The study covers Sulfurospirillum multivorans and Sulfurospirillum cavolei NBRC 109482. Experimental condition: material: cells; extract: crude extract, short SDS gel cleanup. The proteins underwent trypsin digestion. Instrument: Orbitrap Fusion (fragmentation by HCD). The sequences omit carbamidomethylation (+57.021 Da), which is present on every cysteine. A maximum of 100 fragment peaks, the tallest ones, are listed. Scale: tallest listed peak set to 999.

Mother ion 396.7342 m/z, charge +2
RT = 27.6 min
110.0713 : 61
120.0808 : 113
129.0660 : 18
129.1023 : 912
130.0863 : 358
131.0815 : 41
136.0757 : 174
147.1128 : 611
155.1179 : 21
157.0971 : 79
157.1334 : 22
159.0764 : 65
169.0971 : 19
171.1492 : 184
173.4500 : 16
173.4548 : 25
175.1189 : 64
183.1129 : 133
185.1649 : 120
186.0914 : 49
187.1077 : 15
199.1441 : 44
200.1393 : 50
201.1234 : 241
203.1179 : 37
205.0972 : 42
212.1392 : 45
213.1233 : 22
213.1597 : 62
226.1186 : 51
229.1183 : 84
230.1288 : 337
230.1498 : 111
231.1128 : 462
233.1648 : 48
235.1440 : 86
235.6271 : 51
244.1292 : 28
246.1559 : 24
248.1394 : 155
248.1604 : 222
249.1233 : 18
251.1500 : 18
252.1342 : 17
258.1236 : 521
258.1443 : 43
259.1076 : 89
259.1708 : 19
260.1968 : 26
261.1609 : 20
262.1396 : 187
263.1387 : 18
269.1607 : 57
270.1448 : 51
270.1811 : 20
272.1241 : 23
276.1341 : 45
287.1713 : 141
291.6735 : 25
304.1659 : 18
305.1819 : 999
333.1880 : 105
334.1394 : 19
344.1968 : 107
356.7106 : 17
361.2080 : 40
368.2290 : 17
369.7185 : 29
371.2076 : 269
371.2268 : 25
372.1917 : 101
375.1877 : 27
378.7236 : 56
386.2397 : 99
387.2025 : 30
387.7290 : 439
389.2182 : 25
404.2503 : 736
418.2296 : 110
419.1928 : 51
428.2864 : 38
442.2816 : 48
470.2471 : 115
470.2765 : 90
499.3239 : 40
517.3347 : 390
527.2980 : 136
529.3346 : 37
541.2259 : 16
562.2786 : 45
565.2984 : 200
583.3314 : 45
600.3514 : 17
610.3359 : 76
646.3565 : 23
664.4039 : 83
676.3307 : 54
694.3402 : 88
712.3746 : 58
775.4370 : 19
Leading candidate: QFIVGTK
Est. probability: 99%
Modified residues: none
Elemental formula: C37H61N9O10
Precursor error: -0.4 ppm
Matched intensity: 63%
Bond coverage: 6 of 6
Protein match: Bifunctional purine biosynthesis protein PurH (purH, A0AA86AM24)
Species: Sulfurospirillum multivorans
Order taken from the database: none
Ion assignments: 120.0808 imm F | 129.1023 y1-H2O | 130.0863 y1-NH3 | 131.0815 int(GT-CO) | 147.1128 y1 | 157.0971 int(VG) | 159.0764 int(GT) | 185.1649 int(IV-CO) | 213.1597 int(IV) | 230.1498 y2-H2O | 233.1648 int(FI-CO) | 248.1394 a2 | 248.1604 y2 | 258.1236 b2-H2O | 258.1443 int(VGT) | 259.1076 b2-NH3 | 259.1708 y5(2+) | 261.1609 int(FI) | 270.1811 int(IVG) | 276.1341 b2 | 287.1713 y3-H2O | 305.1819 y3 | 371.2076 b3-H2O | 371.2268 int(IVGT) | 372.1917 b3-NH3 | 386.2397 y4-H2O | 387.7290 parent-H2O(2+) | 389.2182 b3 | 404.2503 y4 | 470.2765 b4-H2O | 499.3239 y5-H2O | 517.3347 y5 | 527.2980 b5-H2O | 646.3565 b6 | 664.4039 y6